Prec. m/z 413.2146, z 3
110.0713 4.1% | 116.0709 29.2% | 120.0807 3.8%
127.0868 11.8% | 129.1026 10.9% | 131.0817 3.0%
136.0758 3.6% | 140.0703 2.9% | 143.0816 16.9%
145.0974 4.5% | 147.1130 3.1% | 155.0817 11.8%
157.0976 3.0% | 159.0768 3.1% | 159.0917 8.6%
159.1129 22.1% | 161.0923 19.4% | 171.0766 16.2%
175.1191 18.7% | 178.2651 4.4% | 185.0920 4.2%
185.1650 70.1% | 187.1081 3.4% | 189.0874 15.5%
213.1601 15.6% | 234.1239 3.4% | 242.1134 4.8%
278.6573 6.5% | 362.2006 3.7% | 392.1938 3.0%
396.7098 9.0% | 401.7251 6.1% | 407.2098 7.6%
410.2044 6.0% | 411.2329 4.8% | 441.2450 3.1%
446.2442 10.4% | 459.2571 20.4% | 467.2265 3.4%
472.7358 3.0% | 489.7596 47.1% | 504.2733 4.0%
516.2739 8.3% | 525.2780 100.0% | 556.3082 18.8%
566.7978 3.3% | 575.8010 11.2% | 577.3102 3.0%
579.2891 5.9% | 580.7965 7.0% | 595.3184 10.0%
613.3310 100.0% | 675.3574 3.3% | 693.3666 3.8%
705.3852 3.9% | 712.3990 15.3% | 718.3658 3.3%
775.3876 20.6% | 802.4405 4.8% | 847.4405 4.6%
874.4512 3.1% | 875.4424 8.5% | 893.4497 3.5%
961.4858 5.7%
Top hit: STASVGRFQER (0.99)
Mods: none
Mass error: +0.7 ppm
Share of listed intensity explained: 39%
Backbone bonds with an ion: 7 of 10
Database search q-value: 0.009
Organism: Homo sapiens
Precursor neutral mass: 1236.622 Da
Fragment annotation: 120.0807 = immonium F; 161.0923 = a2; 171.0766 = b2-H2O; 175.1191 = y1; 189.0874 = b2; 242.1134 = b3-H2O; 396.7098 = y6^2; 407.2098 = precursor-H2O^3; 446.2442 = y7^2; 489.7596 = y8^2; 516.2739 = y9-H2O^2; 525.2780 = y9^2; 566.7978 = y10-H2O^2; 575.8010 = y10^2; 579.2891 = y4; 718.3658 = y5-NH3; 775.3876 = y6-NH3; 874.4512 = y7-NH3; 961.4858 = y8-NH3

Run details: The material is from Homo sapiens. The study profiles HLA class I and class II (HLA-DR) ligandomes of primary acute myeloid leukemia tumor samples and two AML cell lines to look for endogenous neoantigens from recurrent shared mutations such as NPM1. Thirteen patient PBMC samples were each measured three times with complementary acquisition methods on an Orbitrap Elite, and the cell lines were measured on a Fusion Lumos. Sample conditions: clinical group: acute myeloid leukemia; extract: HLA-bound peptides (immunoprecipitation). The peptides were not produced by a protease digestion step. The fragments were produced by HCD.